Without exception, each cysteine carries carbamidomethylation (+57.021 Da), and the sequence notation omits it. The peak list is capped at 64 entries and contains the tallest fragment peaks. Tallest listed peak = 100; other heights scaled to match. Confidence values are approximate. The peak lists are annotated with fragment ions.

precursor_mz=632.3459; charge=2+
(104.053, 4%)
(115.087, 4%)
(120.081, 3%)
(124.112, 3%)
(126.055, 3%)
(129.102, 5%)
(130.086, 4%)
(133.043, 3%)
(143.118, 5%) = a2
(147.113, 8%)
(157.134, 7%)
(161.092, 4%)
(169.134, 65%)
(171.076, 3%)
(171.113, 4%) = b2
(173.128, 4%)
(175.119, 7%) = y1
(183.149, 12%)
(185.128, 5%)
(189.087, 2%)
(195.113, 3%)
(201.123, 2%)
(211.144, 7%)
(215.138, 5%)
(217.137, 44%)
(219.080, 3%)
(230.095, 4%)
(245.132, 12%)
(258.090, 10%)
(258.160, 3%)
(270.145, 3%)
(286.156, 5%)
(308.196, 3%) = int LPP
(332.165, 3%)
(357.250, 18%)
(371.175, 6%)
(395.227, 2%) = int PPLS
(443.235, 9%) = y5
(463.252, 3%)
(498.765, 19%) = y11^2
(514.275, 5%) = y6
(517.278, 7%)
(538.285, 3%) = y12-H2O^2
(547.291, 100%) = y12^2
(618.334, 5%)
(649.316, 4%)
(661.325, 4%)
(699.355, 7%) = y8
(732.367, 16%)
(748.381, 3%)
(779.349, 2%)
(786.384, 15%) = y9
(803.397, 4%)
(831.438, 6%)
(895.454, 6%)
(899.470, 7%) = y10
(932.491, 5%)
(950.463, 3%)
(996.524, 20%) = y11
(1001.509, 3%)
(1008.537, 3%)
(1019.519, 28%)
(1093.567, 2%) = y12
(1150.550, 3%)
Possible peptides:
#1 GLPPLSGQAPGGGR [almost certain]
Molecular formula: C54H90N18O17
Theoretical neutral mass: 1262.6731 Da
Precursor mass error: +3.3 ppm
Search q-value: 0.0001
Protein: Uncharacterized protein (CHLRE_01g009850v5, A0A2K3E5B7)
Species: Chlamydomonas reinhardtii
Stretches of unproven order: G1-L2, G7-Q8, P10-G13

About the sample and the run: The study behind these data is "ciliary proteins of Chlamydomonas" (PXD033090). In terms of species, the sample is from Chlamydomonas reinhardtii. Experimental condition: strain: 21gr (CC-1690, mt+); genotype: wild type; material: cilia. Digest: trypsin. The spectra come from Q Exactive HF, and fragmentation was by HCD.